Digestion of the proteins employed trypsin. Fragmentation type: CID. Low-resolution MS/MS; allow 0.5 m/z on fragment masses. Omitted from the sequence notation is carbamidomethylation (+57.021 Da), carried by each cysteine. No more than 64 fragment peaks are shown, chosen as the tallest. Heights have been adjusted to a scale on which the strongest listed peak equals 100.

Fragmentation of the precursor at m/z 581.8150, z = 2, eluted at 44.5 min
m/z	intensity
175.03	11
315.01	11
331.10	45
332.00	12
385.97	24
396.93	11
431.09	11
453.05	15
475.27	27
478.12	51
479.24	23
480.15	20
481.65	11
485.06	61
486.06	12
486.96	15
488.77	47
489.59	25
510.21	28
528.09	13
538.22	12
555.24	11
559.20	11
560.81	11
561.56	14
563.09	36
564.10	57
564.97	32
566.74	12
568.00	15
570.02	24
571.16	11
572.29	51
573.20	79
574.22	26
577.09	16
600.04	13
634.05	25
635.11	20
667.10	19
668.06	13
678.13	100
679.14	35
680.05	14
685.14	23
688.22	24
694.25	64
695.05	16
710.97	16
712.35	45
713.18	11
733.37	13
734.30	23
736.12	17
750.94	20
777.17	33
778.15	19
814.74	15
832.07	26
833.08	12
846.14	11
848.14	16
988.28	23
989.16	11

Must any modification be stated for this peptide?
None.

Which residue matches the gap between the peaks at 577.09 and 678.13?
Observed 101.04, residue mass 101.05, matched to threonine (T).

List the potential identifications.
GEQAVTVFGVR
Estimated confidence: confident

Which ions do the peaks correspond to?
175.03 = y(1); 315.01 = b(3); 331.10 = y(3); 385.97 = b(4); 478.12 = y(4); 485.06 = b(5); 486.06 = b(5) iso1; 488.77 = y(9)++; 568.00 = b(6)-H2O; 577.09 = y(5); 667.10 = b(7)-H2O; 678.13 = y(6); 679.14 = y(6) iso1; 685.14 = b(7); 777.17 = y(7); 778.15 = y(7) iso1; 832.07 = b(8); 833.08 = b(8) iso1; 848.14 = y(8); 988.28 = b(10); 989.16 = b(10) iso1

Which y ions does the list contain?
y1, y3, y4, y5, y6, y7, y8 and y9.

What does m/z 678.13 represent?
The ion y(6) accounts for m/z 678.13: the last 6 residues (TVFGVR), charge 1+.

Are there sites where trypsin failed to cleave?
None.

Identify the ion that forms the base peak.
m/z 678.13 is due to y(6), that is, the last 6 residues (TVFGVR), charge 1+.